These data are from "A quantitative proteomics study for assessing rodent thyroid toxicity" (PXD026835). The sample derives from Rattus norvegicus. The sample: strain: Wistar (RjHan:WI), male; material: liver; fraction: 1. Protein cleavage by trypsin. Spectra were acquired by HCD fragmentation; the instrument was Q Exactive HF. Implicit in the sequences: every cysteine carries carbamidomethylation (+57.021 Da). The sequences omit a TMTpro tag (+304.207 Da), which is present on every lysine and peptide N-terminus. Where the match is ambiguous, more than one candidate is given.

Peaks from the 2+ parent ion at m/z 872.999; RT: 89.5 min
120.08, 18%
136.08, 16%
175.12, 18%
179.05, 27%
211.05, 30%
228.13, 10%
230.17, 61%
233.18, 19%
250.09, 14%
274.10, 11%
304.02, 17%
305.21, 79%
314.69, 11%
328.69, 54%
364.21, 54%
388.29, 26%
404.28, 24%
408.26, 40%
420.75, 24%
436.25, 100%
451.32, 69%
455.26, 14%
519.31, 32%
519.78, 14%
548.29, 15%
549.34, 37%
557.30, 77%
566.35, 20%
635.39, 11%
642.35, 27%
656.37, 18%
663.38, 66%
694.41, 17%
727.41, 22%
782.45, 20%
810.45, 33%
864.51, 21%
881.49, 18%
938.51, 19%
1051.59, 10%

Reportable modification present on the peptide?
No, there is none to report.

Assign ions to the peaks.
b1 436.25; intact tag 305.21; y1 451.32; b3 663.38; a1 408.26; b2 549.34; b4 810.45; y5 864.51; a4 782.45; y2 566.35; b6 938.51; immonium F 120.08; b5 881.49; y3 694.41; a3 635.39; b7 1051.59

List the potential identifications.
MLNFAGLQDK [very strong]

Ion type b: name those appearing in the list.
b1, b2, b3, b4, b5, b6 and b7.

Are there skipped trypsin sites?
None were missed.

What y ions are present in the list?
y1, y2, y3 and y5.

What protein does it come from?
Catechol O-methyltransferase (Comt, P22734), residues 145 to 154.